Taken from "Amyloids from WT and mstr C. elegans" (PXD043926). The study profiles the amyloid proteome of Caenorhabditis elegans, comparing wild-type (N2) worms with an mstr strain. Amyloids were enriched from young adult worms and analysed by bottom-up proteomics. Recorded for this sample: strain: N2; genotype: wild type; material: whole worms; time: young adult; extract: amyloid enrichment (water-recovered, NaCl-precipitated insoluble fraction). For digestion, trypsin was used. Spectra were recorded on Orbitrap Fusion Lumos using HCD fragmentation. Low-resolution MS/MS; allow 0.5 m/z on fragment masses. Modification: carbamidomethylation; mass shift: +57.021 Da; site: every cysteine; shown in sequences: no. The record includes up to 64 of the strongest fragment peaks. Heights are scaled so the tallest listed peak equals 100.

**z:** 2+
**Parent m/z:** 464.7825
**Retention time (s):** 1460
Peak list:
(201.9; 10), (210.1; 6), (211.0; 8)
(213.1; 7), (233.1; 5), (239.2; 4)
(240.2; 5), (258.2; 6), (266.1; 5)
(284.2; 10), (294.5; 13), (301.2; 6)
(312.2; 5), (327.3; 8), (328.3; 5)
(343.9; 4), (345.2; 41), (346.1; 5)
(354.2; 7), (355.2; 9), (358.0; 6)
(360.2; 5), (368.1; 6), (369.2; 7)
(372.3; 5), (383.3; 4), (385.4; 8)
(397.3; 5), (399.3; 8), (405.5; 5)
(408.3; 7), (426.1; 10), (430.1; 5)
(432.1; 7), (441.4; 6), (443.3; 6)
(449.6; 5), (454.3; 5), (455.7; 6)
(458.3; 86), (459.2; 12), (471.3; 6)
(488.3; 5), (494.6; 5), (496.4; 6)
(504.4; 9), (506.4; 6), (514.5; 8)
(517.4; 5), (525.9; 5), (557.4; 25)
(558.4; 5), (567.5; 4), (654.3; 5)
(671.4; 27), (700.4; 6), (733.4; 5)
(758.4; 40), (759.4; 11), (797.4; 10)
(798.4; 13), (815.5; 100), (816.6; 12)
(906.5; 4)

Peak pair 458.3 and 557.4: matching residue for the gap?
Gap: 99.1 | Match: valine (V) | Residue mass: 99.1

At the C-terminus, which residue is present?
That is arginine (R).

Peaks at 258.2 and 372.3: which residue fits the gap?
Delta = 114.1; match: asparagine (N) (residue mass 114.0).

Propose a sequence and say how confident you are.
LGSNVLGIR - 0.99

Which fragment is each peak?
{"y3 +GIR": 345.2, "y4 +L": 458.3, "y5 +V": 557.4, "y6 +N": 671.4, "y7 +S": 758.4, "y8 +G": 815.5, "y8++": 408.3, "b3 +LGS": 258.2, "b4 +N": 372.3, "b5 +V": 471.3, "y8-H2O": 797.4, "y8-NH3": 798.4, "y8-H2O++": 399.3, "b3-H2O": 240.2, "b4-H2O": 354.2, "b4-NH3": 355.2, "b5-NH3": 454.3, "a5": 443.3, "y4 isotope": 459.2, "y5 isotope": 558.4, "y7 isotope": 759.4, "y8 isotope": 816.6}

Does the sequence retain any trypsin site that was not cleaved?
Missed cleavages: none.